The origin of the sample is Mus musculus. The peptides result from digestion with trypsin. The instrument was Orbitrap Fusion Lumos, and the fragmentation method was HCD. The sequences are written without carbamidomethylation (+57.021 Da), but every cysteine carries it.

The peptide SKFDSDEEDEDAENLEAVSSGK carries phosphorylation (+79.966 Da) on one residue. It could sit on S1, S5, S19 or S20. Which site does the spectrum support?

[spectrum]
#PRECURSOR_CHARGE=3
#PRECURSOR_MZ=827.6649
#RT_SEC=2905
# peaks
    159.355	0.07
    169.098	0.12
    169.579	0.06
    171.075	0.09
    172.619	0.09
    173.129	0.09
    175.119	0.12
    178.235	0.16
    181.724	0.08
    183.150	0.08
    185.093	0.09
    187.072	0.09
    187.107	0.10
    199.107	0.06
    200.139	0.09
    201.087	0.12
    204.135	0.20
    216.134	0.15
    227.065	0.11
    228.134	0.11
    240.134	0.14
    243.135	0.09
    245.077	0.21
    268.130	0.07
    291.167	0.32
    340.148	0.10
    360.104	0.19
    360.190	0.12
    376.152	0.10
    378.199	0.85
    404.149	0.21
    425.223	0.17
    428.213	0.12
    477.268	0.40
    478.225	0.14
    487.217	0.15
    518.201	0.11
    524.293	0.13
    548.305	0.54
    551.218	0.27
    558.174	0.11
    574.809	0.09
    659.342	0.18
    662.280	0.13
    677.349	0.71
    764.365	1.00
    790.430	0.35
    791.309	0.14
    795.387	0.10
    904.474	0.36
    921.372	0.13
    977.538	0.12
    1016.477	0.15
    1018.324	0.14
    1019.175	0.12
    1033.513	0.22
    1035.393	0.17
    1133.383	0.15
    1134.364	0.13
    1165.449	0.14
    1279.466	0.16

On the basis of b2 at 216.134 and b4 at 478.225, the site that fits is S5, not S1. There is a fit between y4 at 378.199, y6 at 548.305 and y7 at 677.349 and S5, and none between y4 at 378.199, y6 at 548.305 and y7 at 677.349 and S19. Fits S5, not S20: y4 at 378.199, y6 at 548.305 and y7 at 677.349. S5 is the site: SKFDS(ph)DEEDEDAENLEAVSSGK.

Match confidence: secure
What each peak is: 187.072: internal DA, 187.107: y2-NH3, 199.107: b2-NH3, 200.139: internal NL-CO, 201.087: internal AE, 204.135: y2, 216.134: b2, 227.065: internal DE-H2O, 228.134: internal NL, 243.135: internal LE, 245.077: internal DE, 291.167: y3, 360.104: internal DED, 360.190: y4-H2O, 378.199: y4, 428.213: internal AENL, 477.268: y5, 478.225: b4, 518.201: b9-H3PO4(2+), 548.305: y6, 659.342: y7-H2O, 662.280: b6-H3PO4, 677.349: y7, 790.430: y8, 904.474: y9, 1033.513: y10, 1035.393: b9-H3PO4, 1279.466: b11-H3PO4